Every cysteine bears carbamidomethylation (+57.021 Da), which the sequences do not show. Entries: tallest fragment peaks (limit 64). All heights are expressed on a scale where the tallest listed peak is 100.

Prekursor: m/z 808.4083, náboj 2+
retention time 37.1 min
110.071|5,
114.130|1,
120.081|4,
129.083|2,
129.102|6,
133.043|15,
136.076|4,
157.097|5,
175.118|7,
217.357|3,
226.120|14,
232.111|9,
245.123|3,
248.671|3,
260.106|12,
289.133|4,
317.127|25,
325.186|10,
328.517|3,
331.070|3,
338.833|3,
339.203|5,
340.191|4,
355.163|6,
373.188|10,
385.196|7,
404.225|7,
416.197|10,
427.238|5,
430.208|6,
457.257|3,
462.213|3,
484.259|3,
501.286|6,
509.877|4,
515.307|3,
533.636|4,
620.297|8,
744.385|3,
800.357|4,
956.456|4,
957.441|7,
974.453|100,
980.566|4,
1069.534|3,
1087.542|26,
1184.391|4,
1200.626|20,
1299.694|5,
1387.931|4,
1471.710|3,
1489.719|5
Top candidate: GVCVLLPQESEAASR
Certainty: secure, 99%
Runners-up: -
Elemental formula: C67H114N20O24S
Calculated mass: 1614.8036 Da
Precursor mass error: -0.9 ppm
Cleavages seen: 8 of 14
Identified fragments:
m/z 129.102: a2
m/z 133.043: Imm-C(cam)
m/z 157.097: b2
m/z 175.118: y1
m/z 226.120: PQ internal
m/z 232.111: VC-CO internal
m/z 245.123: y2-NH3
m/z 260.106: VC internal
m/z 289.133: a3
m/z 317.127: b3
m/z 339.203: LPQ internal
m/z 355.163: PQE internal
m/z 373.188: CVL internal
m/z 404.225: y4
m/z 416.197: b4
m/z 620.297: y6
m/z 956.456: y9-H2O
m/z 957.441: y9-NH3
m/z 974.453: y9
m/z 1069.534: y10-H2O
m/z 1087.542: y10
m/z 1200.626: y11
m/z 1299.694: y12

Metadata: The fragmentation method was HCD. Origin: chemical peptide synthesis.